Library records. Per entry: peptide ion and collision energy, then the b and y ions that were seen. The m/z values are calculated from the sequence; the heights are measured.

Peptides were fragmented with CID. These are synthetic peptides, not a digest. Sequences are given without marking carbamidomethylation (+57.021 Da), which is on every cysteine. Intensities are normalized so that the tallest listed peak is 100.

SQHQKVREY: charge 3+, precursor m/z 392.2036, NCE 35
182.0812 = 3 [y1], 216.0979 = 8 [b2], 283.6503 = 1 [y4^2], 305.1588 = 3 [b5^2], 347.6978 = 4 [y5^2], 353.1568 = 5 [b3], 354.6930 = 2 [b6^2], 411.7271 = 7 [y6^2]
432.7436 = 2 [b7^2], 467.2249 = 5 [y3], 480.2565 = 100 [y7^2], 497.2649 = 5 [b8^2], 544.2858 = 4 [y8^2], 566.2933 = 8 [y4], 694.3882 = 2 [y5]

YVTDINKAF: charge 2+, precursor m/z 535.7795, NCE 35
166.0863 = 11 [y1], 237.1234 = 5 [y2], 263.1390 = 24 [b2], 364.1867 = 5 [b3], 365.2183 = 3 [y3], 404.7136 = 4 [y7^2], 417.7214 = 3 [b7^2], 453.2400 = 15 [b8^2]
454.2478 = 3 [y8^2], 479.2137 = 23 [b4], 592.2977 = 13 [b5], 706.3406 = 2 [b6], 707.3723 = 13 [y6], 808.4199 = 100 [y7], 834.4356 = 12 [b7], 905.4727 = 48 [b8]
907.4883 = 3 [y8]

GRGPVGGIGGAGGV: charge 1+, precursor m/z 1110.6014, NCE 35
368.2041 = 11 [b4], 417.2092 = 11 [y6], 467.2725 = 11 [b5], 524.2939 = 5 [b6], 530.2933 = 11 [y7], 581.3154 = 21 [b7], 587.3148 = 11 [y8], 644.3362 = 32 [y9]
694.3995 = 5 [b8], 751.4210 = 16 [b9], 808.4424 = 11 [b10], 840.4574 = 32 [y11], 879.4796 = 21 [b11], 897.4789 = 100 [y12], 936.5010 = 11 [b12], 993.5225 = 53 [b13]
1053.5800 = 21 [y13]

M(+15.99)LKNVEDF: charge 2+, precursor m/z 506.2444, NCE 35
166.0863 = 29 [y1], 261.1267 = 6 [b2], 281.1132 = 58 [y2], 366.1915 = 4 [b6^2], 389.2217 = 4 [b3], 410.1558 = 9 [y3], 423.7049 = 100 [b7^2], 432.7267 = 4 [y7^2]
602.3331 = 21 [b5], 623.2672 = 5 [y5], 731.3756 = 90 [b6], 751.3621 = 11 [y6], 846.4026 = 69 [b7], 864.4462 = 1 [y7]

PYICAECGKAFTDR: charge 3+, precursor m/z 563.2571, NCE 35
175.1190 = 4 [y1], 261.1234 = 15 [b2], 374.2074 = 4 [b3], 391.1936 = 2 [y3], 397.7114 = 1 [y7^2], 477.7267 = 6 [y8^2], 534.2381 = 4 [b4], 538.2620 = 6 [y4]
540.2361 = 1 [b9^2], 542.2480 = 3 [y9^2], 575.7546 = 1 [b10^2], 577.7666 = 5 [y10^2], 605.2752 = 2 [b5], 609.2991 = 9 [y5], 649.2888 = 5 [b11^2], 657.7819 = 48 [y11^2]
714.3239 = 100 [y12^2], 734.3178 = 3 [b6], 737.3940 = 1 [y6], 757.3262 = 15 [b13^2], 794.4155 = 2 [y7], 795.8556 = 33 [y13^2], 954.4462 = 2 [y8]

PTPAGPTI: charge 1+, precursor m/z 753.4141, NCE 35
330.2024 = 4 [y3], 367.1976 = 6 [b4], 387.2238 = 5 [y4], 424.2191 = 10 [b5], 555.3137 = 100 [y6], 622.3195 = 5 [b7], 656.3614 = 3 [y7]

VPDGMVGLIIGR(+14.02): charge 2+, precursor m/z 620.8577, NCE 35
189.1346 = 2 [y1], 197.1284 = 2 [b2], 246.1561 = 4 [y2], 312.1554 = 4 [b3], 359.2401 = 11 [y3], 369.1768 = 1 [b4], 472.3242 = 23 [y4], 500.2173 = 18 [b5]
571.3235 = 100 [y11^2], 585.4083 = 9 [y5], 599.2858 = 27 [b6], 642.4297 = 58 [y6], 656.3073 = 2 [b7], 741.4981 = 34 [y7], 769.3913 = 6 [b8], 872.5386 = 4 [y8]
882.4753 = 5 [b9], 929.5601 = 11 [y9], 995.5594 = 4 [b10], 1044.5870 = 16 [y10], 1052.5809 = 2 [b11], 1141.6398 = 3 [y11]

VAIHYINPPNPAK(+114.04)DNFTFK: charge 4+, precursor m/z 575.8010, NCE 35
171.1128 = 1 [b2], 294.1812 = 3 [y2], 349.2052 = 5 [b6^2], 394.5365 = 2 [y9^3], 395.2289 = 10 [y3], 406.2267 = 27 [b7^2], 421.2558 = 2 [b4], 432.5508 = 2 [y10^3]
454.7531 = 7 [b8^2], 497.2527 = 90 [y12^3], 503.2794 = 5 [b9^2], 507.2562 = 9 [y7^2], 510.6123 = 10 [b13^3], 535.2670 = 9 [y13^3], 542.2973 = 14 [y4], 548.9546 = 7 [b14^3]
560.3009 = 39 [b10^2], 584.3191 = 2 [b5], 586.9689 = 2 [b15^3], 591.3011 = 13 [y9^2], 608.8273 = 5 [b11^2], 627.3161 = 4 [y15^3], 635.9917 = 6 [b16^3], 644.3458 = 9 [b12^2]
648.3226 = 7 [y10^2], 656.3402 = 7 [y5], 669.6743 = 1 [b17^3], 673.0024 = 7 [y16^3], 696.8489 = 35 [y11^2], 697.4032 = 46 [b6], 710.6971 = 100 [y17^3], 718.6971 = 2 [b18^3]
734.3761 = 38 [y18^3], 745.3754 = 62 [y12^2], 771.3672 = 21 [y6], 802.3968 = 17 [y13^2], 811.4461 = 44 [b7], 822.9283 = 2 [b14^2], 858.9388 = 2 [y14^2], 879.9497 = 1 [b15^2]
908.4988 = 2 [b8], 940.4705 = 4 [y15^2], 1013.5051 = 4 [y7], 1181.5950 = 1 [y9]

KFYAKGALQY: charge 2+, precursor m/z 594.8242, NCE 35
182.0812 = 3 [y1], 276.1707 = 12 [b2], 310.1397 = 11 [y2], 423.2238 = 8 [y3], 439.2340 = 22 [b3], 440.2580 = 8 [b8^2], 494.2609 = 1 [y4], 504.2873 = 62 [b9^2]
510.2711 = 24 [b4], 530.7767 = 2 [y9^2], 551.2824 = 9 [y5], 638.3661 = 21 [b5], 679.3774 = 15 [y6], 695.3875 = 3 [b6], 750.4145 = 24 [y7], 766.4246 = 13 [b7]
879.5087 = 43 [b8], 913.4778 = 73 [y8], 1007.5673 = 5 [b9], 1060.5463 = 100 [y9]

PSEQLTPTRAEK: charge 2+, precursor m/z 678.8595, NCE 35
276.1554 = 2 [y2], 314.1347 = 7 [b3], 347.1925 = 5 [y3], 351.2007 = 1 [y6^2], 442.1932 = 23 [b4], 458.2665 = 2 [y8^2], 503.2936 = 4 [y4], 505.7669 = 3 [b9^2]
522.2958 = 7 [y9^2], 541.2855 = 3 [b10^2], 555.2773 = 31 [b5], 586.8171 = 17 [y10^2], 604.3413 = 6 [y5], 605.8068 = 23 [b11^2], 630.3331 = 21 [y11^2], 656.3250 = 33 [b6]
701.3940 = 100 [y6], 753.3777 = 1 [b7], 802.4418 = 74 [y7], 854.4254 = 1 [b8], 915.5258 = 36 [y8], 1010.5266 = 7 [b9], 1043.5844 = 18 [y9], 1081.5636 = 6 [b10]
1172.6270 = 5 [y10], 1210.6062 = 21 [b11], 1259.6591 = 3 [y11]

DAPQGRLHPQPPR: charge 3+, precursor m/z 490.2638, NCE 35
175.1190 = 5 [y1], 187.0713 = 3 [b2], 297.6715 = 82 [y5^2], 366.2010 = 3 [y6^2], 369.2245 = 51 [y3], 422.7430 = 18 [y7^2], 438.2278 = 28 [b8^2], 497.2831 = 3 [y4]
529.3043 = 18 [y9^2], 550.7834 = 8 [b10^2], 593.3336 = 15 [y10^2], 594.3358 = 51 [y5], 625.3052 = 3 [b6], 641.8600 = 100 [y11^2], 738.3893 = 10 [b7], 875.4482 = 38 [b8]

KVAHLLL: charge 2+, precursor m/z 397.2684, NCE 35
132.1019 = 4 [y1], 228.1707 = 1 [b2], 245.1860 = 13 [y2], 275.1790 = 9 [b5^2], 299.2078 = 1 [b3], 331.7210 = 100 [b6^2], 333.2209 = 1 [y6^2], 358.2700 = 2 [y3]
436.2667 = 10 [b4], 495.3289 = 3 [y4], 549.3508 = 28 [b5], 566.3661 = 5 [y5], 662.4348 = 12 [b6], 665.4344 = 6 [y6]

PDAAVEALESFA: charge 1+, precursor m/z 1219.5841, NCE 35
355.1612 = 1 [b4], 454.2296 = 4 [b5], 566.2820 = 2 [y5], 583.2722 = 13 [b6], 654.3093 = 14 [b7], 766.3618 = 3 [y7], 767.3934 = 27 [b8], 865.4302 = 2 [y8]
896.4360 = 60 [b9], 983.4680 = 100 [b10], 1007.5044 = 1 [y10], 1130.5364 = 50 [b11]

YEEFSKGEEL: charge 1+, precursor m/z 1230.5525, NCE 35
422.1558 = 10 [b3], 569.2242 = 13 [b4], 575.3035 = 28 [y5], 656.2562 = 20 [b5], 662.3356 = 31 [y6], 784.3512 = 27 [b6], 809.4039 = 28 [y7], 841.3727 = 25 [b7]
938.4465 = 30 [y8], 970.4153 = 85 [b8], 1067.4891 = 2 [y9], 1099.4579 = 100 [b9]